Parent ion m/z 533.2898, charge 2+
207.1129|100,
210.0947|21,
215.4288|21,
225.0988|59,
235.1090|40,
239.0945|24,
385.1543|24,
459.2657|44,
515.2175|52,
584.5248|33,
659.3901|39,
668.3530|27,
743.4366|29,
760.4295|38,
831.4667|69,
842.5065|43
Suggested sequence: SFATK[+72.0211]ANVR (fair, 75%)
Neutral mass: 1064.565 Da
Fragment assignments:
207.11 a2
235.11 b2
459.27 y4
659.39 y5
760.43 y6
831.47 y7

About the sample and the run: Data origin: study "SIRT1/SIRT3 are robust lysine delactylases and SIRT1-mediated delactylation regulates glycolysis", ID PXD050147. The sample is from Homo sapiens. The study asks whether the sirtuins SIRT1 and SIRT3 remove lysine lactylation (Kla) and which proteins they target. Proteins from wild-type, SIRT1 knockout and SIRT3 knockout HepG2 cells were digested, and lactylated or acetylated peptides were enriched with pan-specific antibodies and quantified. Recorded for this sample: strain: HepG2; material: cells; health: hepatoblastoma; genotype: SIRT1 knockout; extract: lysine lactylation peptide enrichment (pan anti-Kla). Peptides were generated by digestion with trypsin. How were the spectra acquired? On Q Exactive HF, using HCD.